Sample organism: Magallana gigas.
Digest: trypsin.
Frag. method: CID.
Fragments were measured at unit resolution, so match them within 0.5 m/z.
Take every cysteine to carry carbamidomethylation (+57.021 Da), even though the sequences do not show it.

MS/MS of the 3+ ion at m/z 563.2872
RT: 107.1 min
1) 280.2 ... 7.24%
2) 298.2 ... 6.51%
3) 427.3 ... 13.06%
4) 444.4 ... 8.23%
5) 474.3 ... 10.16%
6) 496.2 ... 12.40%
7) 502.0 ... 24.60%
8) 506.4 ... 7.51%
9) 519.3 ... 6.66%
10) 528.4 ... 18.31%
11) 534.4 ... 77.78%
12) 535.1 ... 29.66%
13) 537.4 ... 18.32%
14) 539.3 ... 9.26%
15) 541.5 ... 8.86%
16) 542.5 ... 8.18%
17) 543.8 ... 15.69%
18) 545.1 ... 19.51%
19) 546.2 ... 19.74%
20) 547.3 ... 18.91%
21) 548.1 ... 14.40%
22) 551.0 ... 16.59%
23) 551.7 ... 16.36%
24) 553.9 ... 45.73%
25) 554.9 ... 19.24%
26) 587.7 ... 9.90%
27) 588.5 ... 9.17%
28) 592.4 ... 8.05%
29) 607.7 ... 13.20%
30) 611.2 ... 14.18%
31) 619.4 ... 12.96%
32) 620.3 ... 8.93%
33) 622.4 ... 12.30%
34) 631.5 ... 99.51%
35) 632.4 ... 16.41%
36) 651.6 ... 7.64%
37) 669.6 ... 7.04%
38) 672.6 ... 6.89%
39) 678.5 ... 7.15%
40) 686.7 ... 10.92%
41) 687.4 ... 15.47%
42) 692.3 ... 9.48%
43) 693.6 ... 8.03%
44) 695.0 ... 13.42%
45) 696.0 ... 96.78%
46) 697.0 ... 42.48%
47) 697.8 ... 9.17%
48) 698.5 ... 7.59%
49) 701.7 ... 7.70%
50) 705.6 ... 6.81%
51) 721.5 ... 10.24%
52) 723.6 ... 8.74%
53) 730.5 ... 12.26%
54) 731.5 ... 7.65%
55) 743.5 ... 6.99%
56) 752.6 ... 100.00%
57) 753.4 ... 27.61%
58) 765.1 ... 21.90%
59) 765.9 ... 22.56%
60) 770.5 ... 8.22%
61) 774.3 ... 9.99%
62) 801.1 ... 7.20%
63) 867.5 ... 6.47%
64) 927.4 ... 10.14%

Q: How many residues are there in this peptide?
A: 14 residues in total.

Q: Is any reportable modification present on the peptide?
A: Nope.

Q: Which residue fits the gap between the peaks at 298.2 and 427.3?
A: It works out to 129.1, which fits glutamate (E) (residue mass 129.0).

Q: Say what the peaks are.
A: y4 = 474.3, y5 +H = 611.2, y6 +Y = 774.3, y7²⁺ +L = 444.4, y8²⁺ +W = 537.4, y9²⁺ +T = 587.7, y10²⁺ +S = 631.5, y11²⁺ +E = 696.0, y12²⁺ +L = 752.6, y13²⁺ +P = 801.1, y13³⁺ = 534.4, b3 +SPL = 298.2, b4 +E = 427.3, b9²⁺ = 539.3, b11²⁺ +HE = 672.6, y12-H2O²⁺ = 743.5, b3-H2O = 280.2

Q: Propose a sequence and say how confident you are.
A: SPLESTWLYHEIGR, probability 99%

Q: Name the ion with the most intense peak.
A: Ion y12²⁺ is the peak at m/z 752.6: the last 12 residues (LESTWLYHEIGR), charge 2+.

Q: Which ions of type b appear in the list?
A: b3, b4, b9 and b11.